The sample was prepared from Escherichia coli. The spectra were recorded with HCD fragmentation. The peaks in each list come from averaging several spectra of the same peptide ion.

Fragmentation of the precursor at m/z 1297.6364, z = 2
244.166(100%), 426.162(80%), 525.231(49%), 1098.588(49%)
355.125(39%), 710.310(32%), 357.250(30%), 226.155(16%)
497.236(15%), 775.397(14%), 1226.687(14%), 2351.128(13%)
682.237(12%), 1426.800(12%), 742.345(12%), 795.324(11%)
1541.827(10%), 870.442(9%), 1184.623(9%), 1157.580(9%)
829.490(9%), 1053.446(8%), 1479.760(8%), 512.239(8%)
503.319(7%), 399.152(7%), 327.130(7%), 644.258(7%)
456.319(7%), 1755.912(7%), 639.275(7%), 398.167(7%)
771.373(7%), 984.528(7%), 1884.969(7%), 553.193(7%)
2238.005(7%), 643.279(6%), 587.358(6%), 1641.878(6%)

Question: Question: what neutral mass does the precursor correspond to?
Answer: 2593.258 Da [(m/z − 1.00728) × 2].

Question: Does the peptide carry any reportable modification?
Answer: Yes, it bears cyclisation to pyroglutamate on Q1 and deamidation on N2.

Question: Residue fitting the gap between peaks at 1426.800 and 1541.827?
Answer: The difference is 115.027, which corresponds to aspartate (D), residue mass 115.027.

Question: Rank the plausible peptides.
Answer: Q(pyro)N(deam)GAAVNAEDVDSLKPGDEIMVLPK
How sure: 99%

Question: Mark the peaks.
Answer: 244.166 is y2+ | 426.162 is b5+ | 525.231 is b6+ | 1098.588 is y10+ | 355.125 is b4+ | 710.310 is b8+ | 357.250 is y3+ | 226.155 is y2-H2O+ | 497.236 is a6+ | 1226.687 is y11+ | 2351.128 is b23+ | 1426.800 is y13+ | 1541.827 is y14+ | 829.490 is y7+ | 1053.446 is b11+ | 512.239 is internal PGDEI | 399.152 is internal PGDE | 327.130 is a4+ | 456.319 is y4+ | 1755.912 is y16+ | 639.275 is b7+ | 398.167 is a5+ | 1884.969 is y17+ | 2238.005 is b22+ | 643.279 is internal PGDEIM | 587.358 is y5+

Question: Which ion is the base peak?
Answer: The annotation at m/z 244.166 is y2+, which stands for the last 2 residues (PK), charge 1+.